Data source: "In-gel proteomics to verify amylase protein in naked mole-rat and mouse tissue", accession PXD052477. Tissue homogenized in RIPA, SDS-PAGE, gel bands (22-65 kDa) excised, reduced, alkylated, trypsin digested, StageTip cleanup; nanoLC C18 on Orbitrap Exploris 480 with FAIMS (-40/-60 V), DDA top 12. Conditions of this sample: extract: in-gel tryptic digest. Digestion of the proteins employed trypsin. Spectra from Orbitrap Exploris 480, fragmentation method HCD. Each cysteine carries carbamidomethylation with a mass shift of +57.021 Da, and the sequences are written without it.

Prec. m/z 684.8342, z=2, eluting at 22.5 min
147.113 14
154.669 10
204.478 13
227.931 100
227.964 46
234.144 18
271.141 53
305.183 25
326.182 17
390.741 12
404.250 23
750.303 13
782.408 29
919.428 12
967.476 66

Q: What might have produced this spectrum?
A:
  VGNMGQTNYVASK (0.99)

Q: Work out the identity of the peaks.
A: 147.113 y1 | 234.144 y2 | 305.183 y3 | 404.250 y4 | 782.408 y7 | 967.476 y9 | 271.141 b3

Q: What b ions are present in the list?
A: b3.

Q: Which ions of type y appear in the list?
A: y1, y2, y3, y4, y7 and y9.

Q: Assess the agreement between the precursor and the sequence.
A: +2.6 ppm, based on a calculated m/z of 684.8325.